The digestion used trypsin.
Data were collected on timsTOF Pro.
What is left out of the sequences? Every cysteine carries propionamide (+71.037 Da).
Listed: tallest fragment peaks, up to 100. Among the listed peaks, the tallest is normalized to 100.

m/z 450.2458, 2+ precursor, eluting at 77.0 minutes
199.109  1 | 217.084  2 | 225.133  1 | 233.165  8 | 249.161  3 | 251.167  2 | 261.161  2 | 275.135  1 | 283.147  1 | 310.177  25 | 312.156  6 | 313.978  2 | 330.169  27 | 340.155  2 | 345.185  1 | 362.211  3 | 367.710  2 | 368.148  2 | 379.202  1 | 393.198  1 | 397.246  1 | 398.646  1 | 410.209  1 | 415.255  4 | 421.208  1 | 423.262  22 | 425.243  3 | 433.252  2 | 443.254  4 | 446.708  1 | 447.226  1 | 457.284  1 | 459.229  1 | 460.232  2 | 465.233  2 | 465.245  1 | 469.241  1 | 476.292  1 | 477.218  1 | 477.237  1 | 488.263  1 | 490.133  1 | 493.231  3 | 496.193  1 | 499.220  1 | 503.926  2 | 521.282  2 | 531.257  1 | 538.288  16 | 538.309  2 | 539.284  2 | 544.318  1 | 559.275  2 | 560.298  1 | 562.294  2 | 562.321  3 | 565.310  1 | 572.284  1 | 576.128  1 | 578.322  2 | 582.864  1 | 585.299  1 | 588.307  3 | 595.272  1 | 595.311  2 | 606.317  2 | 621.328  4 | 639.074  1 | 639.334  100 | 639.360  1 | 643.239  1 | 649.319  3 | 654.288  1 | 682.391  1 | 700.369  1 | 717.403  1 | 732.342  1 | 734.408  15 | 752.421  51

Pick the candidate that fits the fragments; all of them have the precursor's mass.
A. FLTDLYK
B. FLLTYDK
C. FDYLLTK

Chosen: A (FLTDLYK). Totals of matched b and y ions: 8 for A, 3 for B and 1 for C.

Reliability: very high
Identified fragments: 639.33 y_5; 752.42 y_6; 330.17 int. LTD; 310.18 y_2; 423.26 y_3; 538.29 y_4; 734.41 y_6-H2O; 233.17 a_2; 312.16 int. LTD-H2O; 443.25 int. LTDL; 621.33 y_5-H2O; 493.23 int. TDLY; 362.21 b_3; 217.08 int. TD; 367.71 y_6-H2O++; 261.16 b_2; 477.24 b_4; 459.23 b_4-H2O